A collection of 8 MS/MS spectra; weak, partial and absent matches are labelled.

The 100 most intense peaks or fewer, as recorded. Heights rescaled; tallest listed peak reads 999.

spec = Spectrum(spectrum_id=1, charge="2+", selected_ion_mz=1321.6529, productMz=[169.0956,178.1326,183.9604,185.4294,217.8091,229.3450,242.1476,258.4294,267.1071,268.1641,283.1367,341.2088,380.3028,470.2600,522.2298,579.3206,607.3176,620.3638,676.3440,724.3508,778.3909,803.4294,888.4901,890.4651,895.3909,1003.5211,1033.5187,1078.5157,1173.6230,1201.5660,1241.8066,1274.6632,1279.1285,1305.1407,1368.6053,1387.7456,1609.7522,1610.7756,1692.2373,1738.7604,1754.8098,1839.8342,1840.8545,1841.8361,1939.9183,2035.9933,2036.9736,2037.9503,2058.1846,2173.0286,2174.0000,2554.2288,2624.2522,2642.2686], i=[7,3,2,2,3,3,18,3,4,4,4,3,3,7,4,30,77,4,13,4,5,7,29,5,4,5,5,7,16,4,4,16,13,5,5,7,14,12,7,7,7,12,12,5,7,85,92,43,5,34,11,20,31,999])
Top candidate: LQVEHPVTEC[+119.0041]ITGLDLVQEMIR
Conf.: 40%
Other candidates: something else, 60%
Fragment ions: 676.3440 y_5, 888.4901 y_7 +LV, 1003.5211 y_8 +D, 1173.6230 y_10 +GL, 1274.6632 y_11 +T, 1387.7456 y_12 +I, 1609.7522 y_13 +C[+119.0041], 1839.8342 y_15 +TE, 2035.9933 y_17 +PV, 2173.0286 y_18 +H, 242.1476 b_2 +LQ, 470.2600 b_4 +VE, 607.3176 b_5 +H, 803.4294 b_7 +PV, 1033.5187 b_9 +TE, 1368.6053 b_11 +C[+119.0041]I, 1754.8098 b_15, 1078.5157 y_18-NH3 2+, 579.3206 a_5, 2642.2686 precursor

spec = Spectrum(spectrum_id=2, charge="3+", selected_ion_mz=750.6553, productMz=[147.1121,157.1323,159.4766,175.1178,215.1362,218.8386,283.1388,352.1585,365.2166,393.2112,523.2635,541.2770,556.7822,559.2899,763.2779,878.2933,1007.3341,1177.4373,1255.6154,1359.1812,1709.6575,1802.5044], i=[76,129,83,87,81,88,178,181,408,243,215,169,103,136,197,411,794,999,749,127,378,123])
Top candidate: QPAIMPGQSYGLEDGSC[+119.0041]SYK
Conf.: 35%
Other candidates: something else, 65%
Fragment ions: 147.1121 y_1 +K, 763.2779 y_6, 878.2933 y_7 +D, 1007.3341 y_8 +E, 1177.4373 y_10 +GL, 1709.6575 y_15, 541.2770 b_5, 393.2112 b_4-NH3, 523.2635 b_5-H2O, 283.1388 internal-PGQ

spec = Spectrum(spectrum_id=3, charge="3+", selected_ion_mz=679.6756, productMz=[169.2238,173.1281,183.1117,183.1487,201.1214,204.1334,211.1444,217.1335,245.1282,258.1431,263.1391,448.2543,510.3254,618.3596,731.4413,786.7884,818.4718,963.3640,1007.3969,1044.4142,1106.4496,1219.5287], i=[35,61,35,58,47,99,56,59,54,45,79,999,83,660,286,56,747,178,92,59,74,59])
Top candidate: LPIDVTEGEVISLGLPFGK + an iron(III) ion in place of three protons (+52.911 Da) (site open)
Conf.: 40%
Other candidates: something else, 60%
Fragment ions: 204.1334 y_2 +GK, 448.2543 y_4 +PF, 618.3596 y_6 +GL, 731.4413 y_7 +L, 818.4718 y_8 +S, 211.1444 b_2 +LP, 1007.3969 b_9, 1106.4496 b_10 +V, 1219.5287 b_11 +I, 183.1487 a_2, 173.1281 internal-VT-CO, 183.1117 internal-VT-H2O, 201.1214 internal-VT, 217.1335 internal-PF-CO, 245.1282 internal-PF, 258.1431 internal-SLG

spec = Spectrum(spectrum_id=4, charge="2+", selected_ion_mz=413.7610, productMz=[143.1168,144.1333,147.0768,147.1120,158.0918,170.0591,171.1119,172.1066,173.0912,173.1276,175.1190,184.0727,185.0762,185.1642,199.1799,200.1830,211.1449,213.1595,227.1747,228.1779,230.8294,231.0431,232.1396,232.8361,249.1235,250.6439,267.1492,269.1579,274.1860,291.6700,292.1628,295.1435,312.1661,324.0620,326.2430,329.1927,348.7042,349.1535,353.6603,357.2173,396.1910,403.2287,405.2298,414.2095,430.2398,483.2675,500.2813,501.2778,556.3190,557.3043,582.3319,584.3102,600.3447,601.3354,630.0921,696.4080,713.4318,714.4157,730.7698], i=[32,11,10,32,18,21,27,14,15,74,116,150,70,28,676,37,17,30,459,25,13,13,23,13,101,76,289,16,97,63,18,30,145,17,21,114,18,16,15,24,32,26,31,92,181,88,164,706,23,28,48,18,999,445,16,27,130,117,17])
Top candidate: LLVATPGR
Conf.: 98%
Other candidates: none close
Fragment ions: 175.1190 y_1 +R, 232.1396 y_2 +G, 329.1927 y_3 +P, 430.2398 y_4 +T, 501.2778 y_5 +A, 600.3447 y_6 +V, 713.4318 y_7 +L, 357.2173 y_7 2+, 227.1747 b_2 +LL, 326.2430 b_3 +V, 158.0918 y_1-NH3, 312.1661 y_3-NH3, 483.2675 y_5-H2O, 582.3319 y_6-H2O, 291.6700 y_6-H2O 2+, 292.1628 y_6-NH3 2+, 696.4080 y_7-NH3, 348.7042 y_7-NH3 2+, 199.1799 a_2, 143.1168 internal-VA-CO, 171.1119 internal-VA, 173.0912 internal-AT, 185.1642 internal-LV-CO, 213.1595 internal-LV, 200.1830 a_2 13C, 228.1779 b_2 13C

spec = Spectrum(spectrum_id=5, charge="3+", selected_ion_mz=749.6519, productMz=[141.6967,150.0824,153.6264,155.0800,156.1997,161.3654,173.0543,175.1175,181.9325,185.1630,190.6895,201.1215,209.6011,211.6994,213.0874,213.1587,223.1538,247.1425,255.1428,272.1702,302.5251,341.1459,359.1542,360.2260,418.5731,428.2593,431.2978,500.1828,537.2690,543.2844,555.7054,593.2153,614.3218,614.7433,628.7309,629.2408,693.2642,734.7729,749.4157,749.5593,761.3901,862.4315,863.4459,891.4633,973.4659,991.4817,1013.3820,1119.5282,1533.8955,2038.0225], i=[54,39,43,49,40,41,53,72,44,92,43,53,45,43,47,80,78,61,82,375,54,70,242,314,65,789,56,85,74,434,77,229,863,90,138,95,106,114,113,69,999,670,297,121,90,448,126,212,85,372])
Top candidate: HLC[+305.0682]EPGADGAETFADGVPR
Conf.: 35%
Other candidates: something else, 65%
Fragment ions: 175.1175 y_1 +R, 272.1702 y_2 +P, 428.2593 y_4 +GV, 543.2844 y_5 +D, 614.3218 y_6 +A, 761.3901 y_7 +F, 862.4315 y_8 +T, 991.4817 y_9 +E, 1119.5282 y_11 +GA, 1013.3820 b_7, 593.2153 b_9 2+ +DG, 628.7309 b_10 2+ +A, 693.2642 b_11 2+ +E, 255.1428 y_2-NH3, 973.4659 y_9-H2O, 555.7054 b_8-H2O 2+, 734.7729 b_12-H2O 2+, 223.1538 a_2, 155.0800 internal-PG, 173.0543 internal-DG, 341.1459 internal-PGAD, 359.1542 internal-GAET

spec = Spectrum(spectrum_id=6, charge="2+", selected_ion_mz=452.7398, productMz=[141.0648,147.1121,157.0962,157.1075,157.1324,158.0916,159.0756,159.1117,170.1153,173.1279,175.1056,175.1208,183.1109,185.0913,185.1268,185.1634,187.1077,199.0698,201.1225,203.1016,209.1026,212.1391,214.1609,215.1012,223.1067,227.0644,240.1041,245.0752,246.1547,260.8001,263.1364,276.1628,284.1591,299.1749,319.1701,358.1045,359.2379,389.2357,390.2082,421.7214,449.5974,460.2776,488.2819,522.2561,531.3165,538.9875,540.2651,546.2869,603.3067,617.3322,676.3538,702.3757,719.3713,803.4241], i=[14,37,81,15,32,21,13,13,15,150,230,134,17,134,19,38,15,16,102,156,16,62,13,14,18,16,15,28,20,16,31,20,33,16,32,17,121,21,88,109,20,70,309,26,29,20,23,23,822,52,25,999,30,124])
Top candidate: TTVDELAR
Conf.: 99%
Other candidates: none close
Fragment ions: 175.1208 y_1 +R, 246.1547 y_2 +A, 359.2379 y_3 +L, 488.2819 y_4 +E, 603.3067 y_5 +D, 702.3757 y_6 +V, 803.4241 y_7 +T, 203.1016 b_2 +TT, 157.1075 y_1-H2O, 158.0916 y_1-NH3, 185.0913 b_2-H2O, 284.1591 b_3-H2O, 175.1056 a_2, 157.1324 internal-LA-CO, 173.1279 internal-TV-CO, 183.1109 internal-TV-H2O, 185.1268 internal-LA, 187.1077 internal-VD-CO, 201.1225 internal-TV, 215.1012 internal-VD, 227.0644 internal-DE-H2O, 245.0752 internal-DE

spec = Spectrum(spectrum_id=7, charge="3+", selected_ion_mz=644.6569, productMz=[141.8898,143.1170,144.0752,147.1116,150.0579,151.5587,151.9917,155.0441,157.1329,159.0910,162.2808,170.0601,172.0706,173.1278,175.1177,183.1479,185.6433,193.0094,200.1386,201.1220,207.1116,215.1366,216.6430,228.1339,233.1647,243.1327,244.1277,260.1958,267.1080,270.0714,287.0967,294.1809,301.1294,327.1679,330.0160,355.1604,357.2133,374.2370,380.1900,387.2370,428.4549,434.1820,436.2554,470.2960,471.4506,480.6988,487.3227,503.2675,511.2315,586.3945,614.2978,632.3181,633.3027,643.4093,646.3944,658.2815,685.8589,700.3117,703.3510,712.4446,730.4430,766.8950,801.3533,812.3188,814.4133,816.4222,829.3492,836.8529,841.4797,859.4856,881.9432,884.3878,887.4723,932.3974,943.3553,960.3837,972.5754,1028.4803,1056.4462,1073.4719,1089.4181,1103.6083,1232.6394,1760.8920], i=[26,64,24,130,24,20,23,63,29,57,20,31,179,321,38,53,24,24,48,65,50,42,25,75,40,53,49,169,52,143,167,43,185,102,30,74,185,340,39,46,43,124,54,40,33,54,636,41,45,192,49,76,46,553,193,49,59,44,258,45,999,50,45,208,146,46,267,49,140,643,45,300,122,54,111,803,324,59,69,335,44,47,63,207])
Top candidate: GNDLYHEMIESGVINLK
Conf.: 99%
Other candidates: none close
Fragment ions: 147.1116 y_1 +K, 260.1958 y_2 +L, 374.2370 y_3 +N, 487.3227 y_4 +I, 586.3945 y_5 +V, 730.4430 y_7 +SG, 859.4856 y_8 +E, 972.5754 y_9 +I, 1103.6083 y_10 +M, 1232.6394 y_11 +E, 766.8950 y_13 2+ +YH, 1760.8920 y_15 +DL, 172.0706 b_2 +GN, 287.0967 b_3 +D, 700.3117 b_6 +LYH, 829.3492 b_7 +E, 960.3837 b_8 +M, 480.6988 b_8 2+, 1073.4719 b_9 +I, 357.2133 y_3-NH3, 470.2960 y_4-NH3, 712.4446 y_7-H2O, 841.4797 y_8-H2O, 814.4133 y_14-H2O 2+, 155.0441 b_2-NH3, 270.0714 b_3-NH3, 812.3188 b_7-NH3, 943.3553 b_8-NH3, 1056.4462 b_9-NH3, 144.0752 a_2, 801.3533 a_7, 200.1386 internal-IN-CO, 215.1366 internal-IE-CO, 228.1339 internal-IN, 243.1327 internal-IE, 244.1277 internal-SGV, 267.1080 internal-HE, 301.1294 internal-YH, 511.2315 internal-HEMI

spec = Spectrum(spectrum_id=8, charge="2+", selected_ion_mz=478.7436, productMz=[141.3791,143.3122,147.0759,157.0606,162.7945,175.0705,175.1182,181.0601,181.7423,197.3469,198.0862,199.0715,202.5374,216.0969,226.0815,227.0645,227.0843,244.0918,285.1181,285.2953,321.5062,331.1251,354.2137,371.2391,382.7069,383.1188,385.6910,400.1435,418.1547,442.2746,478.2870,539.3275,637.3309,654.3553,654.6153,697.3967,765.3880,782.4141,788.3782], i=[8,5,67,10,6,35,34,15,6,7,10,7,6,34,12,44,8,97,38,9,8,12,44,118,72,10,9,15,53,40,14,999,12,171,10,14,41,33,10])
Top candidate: SSQDPAPVR
Conf.: 99%
Other candidates: none close
Fragment ions: 175.1182 y_1 +R, 371.2391 y_3 +PV, 442.2746 y_4 +A, 539.3275 y_5 +P, 654.3553 y_6 +D, 782.4141 y_7 +Q, 175.0705 b_2 +SS, 418.1547 b_4 +QD, 354.2137 y_3-NH3, 637.3309 y_6-NH3, 765.3880 y_7-NH3, 382.7069 y_7-H2O 2+, 157.0606 b_2-H2O, 285.1181 b_3-H2O, 400.1435 b_4-H2O, 147.0759 a_2, 198.0862 internal-SQ-H2O, 216.0969 internal-SQ, 244.0918 internal-QD, 331.1251 internal-SQD

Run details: Source organism: Homo sapiens. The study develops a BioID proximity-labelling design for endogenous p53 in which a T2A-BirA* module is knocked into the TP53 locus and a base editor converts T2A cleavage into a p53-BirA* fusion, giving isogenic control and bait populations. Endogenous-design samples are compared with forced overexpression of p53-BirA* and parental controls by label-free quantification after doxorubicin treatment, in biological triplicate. The protease used was trypsin. Instrument of acquisition: Q Exactive. Processing: isotope clusters collapsed and converted to charge 1; other peaks left as measured.